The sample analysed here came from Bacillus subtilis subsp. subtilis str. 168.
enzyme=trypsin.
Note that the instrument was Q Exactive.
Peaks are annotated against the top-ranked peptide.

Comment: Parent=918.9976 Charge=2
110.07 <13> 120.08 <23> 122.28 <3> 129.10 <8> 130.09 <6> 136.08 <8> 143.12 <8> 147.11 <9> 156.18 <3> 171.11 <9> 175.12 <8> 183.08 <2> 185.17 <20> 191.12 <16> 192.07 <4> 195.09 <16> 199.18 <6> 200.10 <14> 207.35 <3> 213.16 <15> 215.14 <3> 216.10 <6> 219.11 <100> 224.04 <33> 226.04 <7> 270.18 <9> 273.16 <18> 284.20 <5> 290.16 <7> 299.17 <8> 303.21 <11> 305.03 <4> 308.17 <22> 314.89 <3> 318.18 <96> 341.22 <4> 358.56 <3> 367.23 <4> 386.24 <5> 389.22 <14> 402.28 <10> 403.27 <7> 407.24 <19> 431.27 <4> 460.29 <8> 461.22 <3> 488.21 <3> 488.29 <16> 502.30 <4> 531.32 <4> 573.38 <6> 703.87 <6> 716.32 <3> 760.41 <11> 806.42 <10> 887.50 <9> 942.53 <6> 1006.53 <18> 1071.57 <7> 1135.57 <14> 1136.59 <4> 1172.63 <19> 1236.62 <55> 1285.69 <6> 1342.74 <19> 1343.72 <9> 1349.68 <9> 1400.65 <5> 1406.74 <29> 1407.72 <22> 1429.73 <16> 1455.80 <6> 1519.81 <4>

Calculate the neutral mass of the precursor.
With 1.00728 as the proton mass, (m/z − 1.00728) × 2 = 1835.981 Da.

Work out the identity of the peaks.
120.08 Imm-F, 129.10 y_1-H2O, 130.09 y_1-NH3, 143.12 int(AV-CO), 147.11 y_1, 171.11 int(AV), 185.17 int(VL-CO), 191.12 a_2, 213.16 int(VL), 215.14 int(LT), 219.11 b_2, 270.18 int(VLG), 284.20 int(AVL), 303.21 y_2, 318.18 b_3, 341.22 int(AVLG), 402.28 y_3, 403.27 a_4, 431.27 b_4, 460.29 a_5, 488.29 b_5, 531.32 y_4, 703.87 y_12^2+, 760.41 y_13^2+, 806.42 y_6, 1006.53 y_8, 1071.57 y_9-CH4SO, 1135.57 y_9, 1172.63 y_10-CH4SO, 1236.62 y_10, 1342.74 y_12-CH4SO, 1406.74 y_12, 1519.81 y_13

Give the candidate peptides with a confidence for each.
FAVLGLTESLM(+15.99)QEVRK, 99%

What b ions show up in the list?
b2, b3, b4 and b5.

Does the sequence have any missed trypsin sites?
Uncut after R15; total 1.

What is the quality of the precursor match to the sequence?
The calculated m/z comes out at 918.9980, for an error of -0.5 ppm.

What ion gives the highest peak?
The ion b_2 gives the peak at m/z 219.11; it corresponds to the first 2 residues (FA), charge 1+.